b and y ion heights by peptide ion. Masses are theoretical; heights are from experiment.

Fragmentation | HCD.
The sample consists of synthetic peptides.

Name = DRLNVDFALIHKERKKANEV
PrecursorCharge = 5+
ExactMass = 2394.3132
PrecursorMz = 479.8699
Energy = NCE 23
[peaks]
118.086 = 52 y1
250.135 = 62 b4^2
272.135 = 82 b2
299.669 = 31 b5^2
357.182 = 41 b6^2
385.219 = 82 b3
451.265 = 31 y11^3
488.960 = 113 y12^3
499.262 = 629 b4
512.639 = 278 y13^3
551.322 = 21 y9^2
561.662 = 876 y14^3
598.331 = 113 b5
600.004 = 1000 y15^3
619.852 = 52 y10^2
633.027 = 93 y16^3
671.041 = 10 y17^3
676.394 = 62 y11^2
713.358 = 31 b6
732.936 = 72 y12^2
768.454 = 72 y13^2

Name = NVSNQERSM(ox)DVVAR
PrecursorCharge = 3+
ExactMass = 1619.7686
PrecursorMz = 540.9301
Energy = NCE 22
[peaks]
214.119 = 140 b2
475.248 = 20 y8^2
539.769 = 30 y9^2
603.798 = 20 y10^2
660.820 = 80 y11^2
704.336 = 1000 y12^2
753.870 = 10 y13^2

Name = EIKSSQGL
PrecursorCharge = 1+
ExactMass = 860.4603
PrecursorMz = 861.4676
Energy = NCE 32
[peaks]
243.134 = 80 b2
317.182 = 120 y3
371.229 = 170 b3
404.214 = 90 y4
458.261 = 560 b4
491.246 = 140 y5
545.293 = 100 b5
619.341 = 1000 y6
673.352 = 260 b6
730.373 = 90 b7
732.425 = 190 y7

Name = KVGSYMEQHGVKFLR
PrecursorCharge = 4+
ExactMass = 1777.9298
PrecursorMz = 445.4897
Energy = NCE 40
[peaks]
175.119 = 879 y1
228.171 = 55 b2
282.187 = 33 y4^2
285.192 = 66 b3
288.203 = 439 y2
360.232 = 44 y6^2
372.224 = 110 b4
428.761 = 582 y7^2
435.271 = 428 y3
535.287 = 187 b5
557.312 = 165 y9^2
563.366 = 363 y4
622.832 = 143 y10^2
662.435 = 176 y5
719.456 = 1000 y6
776.390 = 22 y13^2
856.515 = 297 y7
984.574 = 44 y8

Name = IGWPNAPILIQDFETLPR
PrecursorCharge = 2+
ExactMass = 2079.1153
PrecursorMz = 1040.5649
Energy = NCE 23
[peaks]
272.172 = 111 y2
357.192 = 28 b3
639.325 = 250 b6
849.462 = 56 b8
862.473 = 1000 y15^2
877.441 = 28 y7
955.512 = 167 y16^2
962.546 = 28 b9
1005.500 = 111 y8
1075.630 = 56 b10
1118.584 = 56 y9
1231.668 = 56 y10
1441.805 = 222 y12

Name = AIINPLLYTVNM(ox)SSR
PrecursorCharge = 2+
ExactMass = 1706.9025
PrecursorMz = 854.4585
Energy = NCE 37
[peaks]
175.119 = 153 y1
185.128 = 1000 b2
262.151 = 139 y2
298.213 = 278 b3
349.183 = 125 y3
412.255 = 125 b4
496.218 = 69 y4
509.308 = 97 b5
610.261 = 167 y5
709.330 = 83 y6
810.377 = 375 y7
973.441 = 667 y8
1086.525 = 403 y9
1199.609 = 83 y10
1296.662 = 264 y11
1410.705 = 42 y12

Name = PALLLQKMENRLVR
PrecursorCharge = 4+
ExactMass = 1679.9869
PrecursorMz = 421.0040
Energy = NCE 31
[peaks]
169.097 = 290 b2
175.119 = 280 y1
274.187 = 40 y2
282.181 = 520 b3
329.211 = 390 y5^2
349.203 = 40 y8^3
387.271 = 60 y3
391.889 = 10 y9^3
393.733 = 180 y6^2
395.265 = 420 b4
429.584 = 120 y10^3
459.253 = 840 y7^2
467.278 = 240 y11^3
504.973 = 190 y12^3
508.349 = 90 b5
523.300 = 1000 y8^2
528.652 = 260 y13^3
569.818 = 30 b10^2
587.330 = 580 y9^2
643.872 = 590 y10^2
657.415 = 20 y5
700.414 = 430 y11^2
756.956 = 20 y12^2

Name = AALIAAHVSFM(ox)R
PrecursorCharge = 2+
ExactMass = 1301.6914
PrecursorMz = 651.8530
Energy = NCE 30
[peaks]
143.081 = 100 b2
175.119 = 220 y1
256.166 = 1000 b3
369.250 = 290 b4
396.695 = 150 y6^2
432.213 = 120 y7^2
440.287 = 190 b5
467.732 = 280 y8^2
469.223 = 60 y3
511.324 = 90 b6
524.274 = 410 y9^2
556.255 = 310 y4
580.816 = 220 y10^2
616.334 = 80 y11^2
648.383 = 140 b7
655.323 = 290 y5
747.451 = 120 b8
792.382 = 410 y6
834.483 = 20 b9
863.419 = 390 y7
934.456 = 630 y8
1047.540 = 170 y9
1160.625 = 30 y10

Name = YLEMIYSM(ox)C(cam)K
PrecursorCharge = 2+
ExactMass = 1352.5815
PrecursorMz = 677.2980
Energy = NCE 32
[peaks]
147.113 = 80 y1
277.155 = 920 b2
307.143 = 340 y2
406.197 = 650 b3
454.179 = 180 y3
537.238 = 100 b4
541.211 = 540 y4
704.274 = 1000 y5
817.358 = 440 y6
948.399 = 480 y7
1077.441 = 790 y8
1190.525 = 110 y9

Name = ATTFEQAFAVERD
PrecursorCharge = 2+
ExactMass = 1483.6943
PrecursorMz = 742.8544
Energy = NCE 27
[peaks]
173.092 = 210 b2
274.140 = 120 b3
290.146 = 330 y2
404.203 = 40 y7^2
419.188 = 700 y3
421.208 = 110 b4
468.233 = 40 y8^2
518.257 = 550 y4
532.754 = 40 y9^2
550.251 = 150 b5
589.294 = 850 y5
606.288 = 80 y10^2
656.812 = 110 y11^2
676.336 = 40 b12^2
678.309 = 100 b6
707.336 = 30 y12^2
736.362 = 1000 y6
749.346 = 130 b7
807.400 = 890 y7
896.415 = 40 b8
935.458 = 780 y8
967.452 = 30 b9
1064.501 = 650 y9
1066.520 = 20 b10
1195.563 = 10 b11
1211.569 = 310 y10
1312.617 = 160 y11

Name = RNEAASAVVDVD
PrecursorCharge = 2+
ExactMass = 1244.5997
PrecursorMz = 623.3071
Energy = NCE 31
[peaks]
233.113 = 260 y2
348.140 = 50 y3
350.672 = 190 b7^2
400.206 = 360 b8^2
447.209 = 40 y4
449.741 = 110 b9^2
471.231 = 30 b4
507.254 = 30 b10^2
542.268 = 110 b5
629.300 = 100 b6
700.337 = 820 b7
799.406 = 720 b8
898.474 = 310 b9
1013.501 = 1000 b10

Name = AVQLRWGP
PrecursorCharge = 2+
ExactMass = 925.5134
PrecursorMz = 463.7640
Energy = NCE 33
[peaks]
171.113 = 300 b2
258.140 = 30 y4^2
299.171 = 390 b3
412.255 = 30 b4
515.273 = 880 y4
628.357 = 770 y5
756.415 = 1000 y6
855.484 = 20 y7